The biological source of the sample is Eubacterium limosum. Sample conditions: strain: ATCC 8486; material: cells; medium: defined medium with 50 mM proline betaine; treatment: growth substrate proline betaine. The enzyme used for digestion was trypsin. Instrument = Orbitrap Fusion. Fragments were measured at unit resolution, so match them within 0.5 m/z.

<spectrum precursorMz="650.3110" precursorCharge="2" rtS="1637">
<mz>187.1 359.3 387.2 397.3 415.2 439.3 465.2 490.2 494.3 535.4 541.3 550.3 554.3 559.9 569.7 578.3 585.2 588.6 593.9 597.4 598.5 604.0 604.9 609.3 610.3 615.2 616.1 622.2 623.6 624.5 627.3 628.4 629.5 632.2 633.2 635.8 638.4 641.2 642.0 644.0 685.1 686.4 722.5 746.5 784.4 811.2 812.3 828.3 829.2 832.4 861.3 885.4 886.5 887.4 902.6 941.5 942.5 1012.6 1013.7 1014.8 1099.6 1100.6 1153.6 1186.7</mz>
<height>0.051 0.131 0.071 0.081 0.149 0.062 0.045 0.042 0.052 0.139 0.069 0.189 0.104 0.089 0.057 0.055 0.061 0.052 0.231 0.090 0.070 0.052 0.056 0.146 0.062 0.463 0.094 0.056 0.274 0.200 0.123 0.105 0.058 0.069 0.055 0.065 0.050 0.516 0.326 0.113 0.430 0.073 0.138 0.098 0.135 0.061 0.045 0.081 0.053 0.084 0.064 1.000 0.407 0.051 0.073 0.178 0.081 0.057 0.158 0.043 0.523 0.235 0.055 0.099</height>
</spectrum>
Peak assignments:
439.3: y3 +YEK
554.3: y4 +D
685.1: y5 +M
784.4: y6 +V
885.4: y7 +T
1099.6: y9 +N(deam)V
550.3: y9²⁺
1186.7: y10 +S
593.9: y10²⁺
415.2: b4
746.5: b7 +TVM
861.3: b8 +D
1153.6: b10 +YE
541.3: y9-H2O²⁺
397.3: b4-H2O
597.4: b6-H2O
387.2: a4
641.2: precursor-H2O²⁺
886.5: y7 M+1
1100.6: y9 M+1
Rank 1: LSN(deam)VTVMDYEK
Reliability: 0.98
Close rivals: none
Modified residues: deamidation on N3
Elemental formula: C56H90N12O21S
Matched intensity: 51%
Cleavages seen: 8 of 10